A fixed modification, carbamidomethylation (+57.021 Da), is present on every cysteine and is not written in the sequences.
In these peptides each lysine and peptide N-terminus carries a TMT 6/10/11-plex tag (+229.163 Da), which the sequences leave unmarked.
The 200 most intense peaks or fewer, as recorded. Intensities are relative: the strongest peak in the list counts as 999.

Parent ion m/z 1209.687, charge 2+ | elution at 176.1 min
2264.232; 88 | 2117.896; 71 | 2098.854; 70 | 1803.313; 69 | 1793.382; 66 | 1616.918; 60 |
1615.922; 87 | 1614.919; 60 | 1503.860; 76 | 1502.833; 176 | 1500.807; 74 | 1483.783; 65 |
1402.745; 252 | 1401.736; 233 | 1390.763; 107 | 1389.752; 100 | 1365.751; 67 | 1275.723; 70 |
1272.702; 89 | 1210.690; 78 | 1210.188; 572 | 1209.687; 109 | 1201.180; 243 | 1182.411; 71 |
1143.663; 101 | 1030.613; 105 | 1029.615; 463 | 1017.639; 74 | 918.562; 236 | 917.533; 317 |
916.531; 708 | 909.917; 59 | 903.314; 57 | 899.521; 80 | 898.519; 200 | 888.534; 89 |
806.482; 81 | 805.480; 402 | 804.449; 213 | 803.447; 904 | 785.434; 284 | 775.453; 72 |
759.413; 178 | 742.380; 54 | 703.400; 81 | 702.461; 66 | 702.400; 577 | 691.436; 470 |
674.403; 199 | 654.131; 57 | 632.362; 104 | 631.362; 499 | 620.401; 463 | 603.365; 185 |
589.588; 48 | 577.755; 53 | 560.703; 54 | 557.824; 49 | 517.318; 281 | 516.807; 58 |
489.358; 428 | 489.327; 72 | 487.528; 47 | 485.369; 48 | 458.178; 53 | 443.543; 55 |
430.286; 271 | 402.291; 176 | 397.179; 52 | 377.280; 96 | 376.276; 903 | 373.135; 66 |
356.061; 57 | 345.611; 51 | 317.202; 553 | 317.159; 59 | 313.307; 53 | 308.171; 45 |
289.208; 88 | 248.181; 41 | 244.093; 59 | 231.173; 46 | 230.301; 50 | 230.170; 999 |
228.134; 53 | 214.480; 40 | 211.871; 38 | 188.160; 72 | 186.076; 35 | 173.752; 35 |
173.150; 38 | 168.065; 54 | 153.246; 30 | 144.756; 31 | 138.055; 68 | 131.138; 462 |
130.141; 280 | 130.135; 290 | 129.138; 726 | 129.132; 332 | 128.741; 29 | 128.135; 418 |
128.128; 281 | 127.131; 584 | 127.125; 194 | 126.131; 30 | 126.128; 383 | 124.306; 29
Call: SLSNATIINEEVLNAMLK
Probability correct: 0.99
Mods: only the fixed ones; Chemical formula: C100[13C]8H186N24[15N]2O33S; Calculated monoisotopic mass: 2417.3605 Da; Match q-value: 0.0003; Protein: Signal recognition particle subunit SRP54 (SRP54, P61011); Position in protein: 16-33; Measured neutral mass: 2417.359 Da
Peak assignments:
ion	m/z
reporter	126.128
reporter	126.131
reporter	127.125
reporter	127.131
reporter	128.128
reporter	128.135
reporter	129.132
reporter	129.138
reporter	130.135
reporter	130.141
reporter	131.138
internal IN	228.134
cleaved tag	230.170
cleaved tag isotope	231.173
internal NE	244.093
a1	289.208
b1	317.202
internal NEE	373.135
y1	376.276
y1 isotope	377.280
a2	402.291
b2	430.286
a3	489.327
y2	489.358
b3	517.318
y3-NH3	603.365
y3	620.401
b4	631.362
b4 isotope	632.362
y4-NH3	674.403
y4	691.436
b5	702.400
b5 isotope	703.400
a6	775.453
b6-H2O	785.434
b6	803.447
b6 isotope	804.449
y5	805.480
y5 isotope	806.482
a7	888.534
b7-H2O	898.519
b7-H2O isotope	899.521
b7	916.531
b7 isotope	917.533
y6	918.562
y7	1017.639
b8	1029.615
b8 isotope	1030.613
b9	1143.663
parent-NH3++	1201.180
parent++	1209.687
b10	1272.702
y9	1275.723
y10	1389.752
y10 isotope	1390.763
b11	1401.736
b11 isotope	1402.745
b12-NH3	1483.783
b12	1500.807
y11	1502.833
y12	1615.922
y12 isotope	1616.918

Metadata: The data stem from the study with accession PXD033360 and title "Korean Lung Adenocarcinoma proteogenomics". The sample is from Homo sapiens. Experimental condition: material: lung tissue; clinical group: never-smoker lung adenocarcinoma without EGFR or ALK alteration; extract: tryptic peptides, high-pH reversed-phase fraction, global proteome; fraction: 11. Peptides were produced with trypsin as the protease. The instrument in this experiment was Q Exactive; ions were fragmented by HCD.